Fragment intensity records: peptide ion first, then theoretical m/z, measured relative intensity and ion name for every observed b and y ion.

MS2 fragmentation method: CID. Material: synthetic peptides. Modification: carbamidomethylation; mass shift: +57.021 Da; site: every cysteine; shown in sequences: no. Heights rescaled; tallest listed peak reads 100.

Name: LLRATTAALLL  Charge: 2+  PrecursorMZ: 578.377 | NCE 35
227.175 3 b2+
245.186 10 y2+
358.270 2 y3+
383.277 1 b3+
399.745 2 b8++
429.307 4 y4+
456.287 49 b9++
465.293 5 y9++
500.344 11 y5+
512.829 100 b10++
521.835 14 y10++
555.361 19 b5+
656.409 1 b6+
727.446 3 b7+
798.483 8 b8+
911.567 35 b9+
1024.651 3 b10+

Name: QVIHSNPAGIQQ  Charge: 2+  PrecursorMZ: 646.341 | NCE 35
275.135 27 y2+
340.180 2 b6++
341.218 1 b3+
388.219 5 y3+
424.225 2 b8++
445.241 14 y4+
452.735 9 b9++
476.236 2 y9++
478.277 3 b4+
509.277 27 b10++
516.278 24 y5+
532.778 2 y10++
565.309 13 b5+
573.307 50 b11++
582.312 6 y11++
613.330 49 y6+
679.352 27 b6+
727.373 2 y7+
776.405 4 b7+
814.405 2 y8+
847.442 34 b8+
904.464 16 b9+
951.464 4 y9+
1017.548 100 b10+
1064.548 4 y10+
1145.606 29 b11+

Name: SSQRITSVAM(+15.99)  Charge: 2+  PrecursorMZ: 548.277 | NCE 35
166.053 10 y1+
237.090 40 y2+
336.159 9 y3+
423.191 29 y4+
430.235 2 b8++
459.231 5 b4+
461.245 7 y8++
465.754 7 b9++
524.238 14 y5+
572.315 17 b5+
637.323 3 y6+
673.363 43 b6+
760.395 15 b7+
793.424 3 y7+
859.463 100 b8+
930.500 46 b9+

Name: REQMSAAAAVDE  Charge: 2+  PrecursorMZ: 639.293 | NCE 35
263.087 28 y2+
286.151 3 b2+
362.156 14 y3+
414.210 1 b3+
423.200 14 b8++
433.193 18 y4+
458.719 77 b9++
504.230 17 y5+
508.253 100 b10++
545.250 8 b4+
565.767 41 b11++
575.267 6 y6+
632.282 2 b5+
703.319 5 b6+
774.356 25 b7+
845.393 32 b8+
916.431 52 b9+
1015.499 55 b10+
1130.526 2 b11+

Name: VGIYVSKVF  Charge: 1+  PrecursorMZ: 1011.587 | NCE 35
433.245 3 b4+
480.282 4 y4+
532.313 7 b5+
579.350 1 y5+
619.345 3 b6+
742.413 2 y6+
747.440 19 b7+
846.508 100 b8+
855.497 1 y7+
912.519 1 y8+

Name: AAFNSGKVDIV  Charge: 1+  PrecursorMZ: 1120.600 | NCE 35
491.225 2 b5+
548.246 2 b6+
573.361 2 y5+
630.382 5 y6+
676.341 8 b7+
717.414 3 y7+
775.410 39 b8+
831.457 4 y8+
890.437 39 b9+
978.525 8 y9+
1003.521 100 b10+
1049.563 1 y10+